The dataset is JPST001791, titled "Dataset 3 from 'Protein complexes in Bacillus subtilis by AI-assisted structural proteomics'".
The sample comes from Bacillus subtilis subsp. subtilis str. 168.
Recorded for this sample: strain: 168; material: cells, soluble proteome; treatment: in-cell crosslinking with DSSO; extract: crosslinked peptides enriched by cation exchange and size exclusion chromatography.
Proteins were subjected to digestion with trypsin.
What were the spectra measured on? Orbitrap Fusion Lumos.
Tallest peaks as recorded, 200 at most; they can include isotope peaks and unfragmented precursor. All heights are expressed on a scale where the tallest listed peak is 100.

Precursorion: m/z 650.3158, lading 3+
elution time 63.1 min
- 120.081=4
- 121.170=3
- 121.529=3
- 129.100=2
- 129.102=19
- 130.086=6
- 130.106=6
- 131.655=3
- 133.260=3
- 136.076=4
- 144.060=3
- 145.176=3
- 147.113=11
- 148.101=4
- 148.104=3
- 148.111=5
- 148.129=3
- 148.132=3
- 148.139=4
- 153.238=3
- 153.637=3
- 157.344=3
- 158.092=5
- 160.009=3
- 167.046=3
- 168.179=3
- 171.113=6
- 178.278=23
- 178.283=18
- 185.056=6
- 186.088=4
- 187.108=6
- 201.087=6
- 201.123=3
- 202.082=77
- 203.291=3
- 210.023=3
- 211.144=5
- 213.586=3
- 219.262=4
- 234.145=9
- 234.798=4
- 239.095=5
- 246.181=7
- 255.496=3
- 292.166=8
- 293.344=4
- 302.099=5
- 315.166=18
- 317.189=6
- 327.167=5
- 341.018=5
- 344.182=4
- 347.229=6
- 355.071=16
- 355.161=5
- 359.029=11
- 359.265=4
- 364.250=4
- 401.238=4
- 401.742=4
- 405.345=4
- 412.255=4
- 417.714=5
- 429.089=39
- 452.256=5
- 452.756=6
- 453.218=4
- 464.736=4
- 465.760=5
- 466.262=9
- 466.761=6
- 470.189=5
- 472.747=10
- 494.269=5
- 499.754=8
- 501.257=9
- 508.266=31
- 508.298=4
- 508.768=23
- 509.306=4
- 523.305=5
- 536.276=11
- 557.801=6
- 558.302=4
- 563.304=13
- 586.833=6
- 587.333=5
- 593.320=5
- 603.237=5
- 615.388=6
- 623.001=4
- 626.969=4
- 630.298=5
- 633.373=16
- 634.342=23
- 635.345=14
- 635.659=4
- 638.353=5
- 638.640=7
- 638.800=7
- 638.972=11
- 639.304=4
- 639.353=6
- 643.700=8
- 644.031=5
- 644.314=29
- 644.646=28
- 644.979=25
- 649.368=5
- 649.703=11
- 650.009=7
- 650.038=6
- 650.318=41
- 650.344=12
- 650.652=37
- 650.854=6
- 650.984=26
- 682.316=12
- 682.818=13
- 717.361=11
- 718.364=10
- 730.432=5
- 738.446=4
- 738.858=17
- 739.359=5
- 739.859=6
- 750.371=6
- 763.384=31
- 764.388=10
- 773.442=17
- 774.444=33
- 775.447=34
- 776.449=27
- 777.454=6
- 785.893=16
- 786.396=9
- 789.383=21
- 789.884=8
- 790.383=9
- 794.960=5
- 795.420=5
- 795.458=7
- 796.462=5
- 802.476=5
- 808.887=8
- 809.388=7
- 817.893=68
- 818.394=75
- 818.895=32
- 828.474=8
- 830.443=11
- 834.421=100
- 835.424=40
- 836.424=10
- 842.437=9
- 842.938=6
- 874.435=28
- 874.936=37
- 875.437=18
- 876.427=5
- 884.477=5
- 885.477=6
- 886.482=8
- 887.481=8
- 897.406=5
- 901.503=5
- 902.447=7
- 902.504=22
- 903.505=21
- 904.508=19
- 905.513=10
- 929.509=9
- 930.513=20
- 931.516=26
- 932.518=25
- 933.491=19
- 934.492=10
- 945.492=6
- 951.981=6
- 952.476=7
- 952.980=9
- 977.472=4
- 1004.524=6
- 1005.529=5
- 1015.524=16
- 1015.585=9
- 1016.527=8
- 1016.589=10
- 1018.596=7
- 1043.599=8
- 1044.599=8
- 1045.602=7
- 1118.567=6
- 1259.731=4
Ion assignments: 202.082 = b2, 818.394 = y14++ isotope, 817.893 = y14++, 650.318 = p+++, 650.652 = p+++ isotope, 874.936 = y15++ isotope, 818.895 = y14++ 2nd isotope, 644.314 = p-H2O+++, 874.435 = y15++, 644.646 = p-H2O+++ isotope, 650.984 = p+++ 2nd isotope, 644.979 = p-H2O+++ 2nd isotope, 789.383 = y13++, 129.102 = y1-H2O, 875.437 = y15++ 2nd isotope, 315.166 = b3, 738.858 = y12++, 785.893 = y14-CH4SO++, 682.818 = y11++ isotope, 682.316 = y11++, 147.113 = y1, 536.276 = y4, 786.396 = y14-CH4SO++ isotope, 790.383 = y13++ 2nd isotope, 842.437 = y15-CH4SO++, 808.887 = y14-H2O++, 789.884 = y13++ isotope, 809.388 = y14-H2O++ isotope, 638.800 = y10++, 130.086 = y1-NH3, 842.938 = y15-CH4SO++ isotope, 185.056 = b2-NH3, 739.859 = y12++ 2nd isotope, 750.371 = y6, 739.359 = y12++ isotope, 355.161 = b4-NH3, 897.406 = y7, 639.304 = y10++ isotope
Likeliest peptide: SNLGTLSHELM[Oxidation]DVEM[Oxidation]LK
P(correct): 0.99
Modifications: oxidation on M11 and oxidation on M15
Elemental formula: C81H137N21O30S2
Precursor error: -1.3 ppm
Matched intensity: 35%
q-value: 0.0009
Precursor neutral mass: 1947.926 Da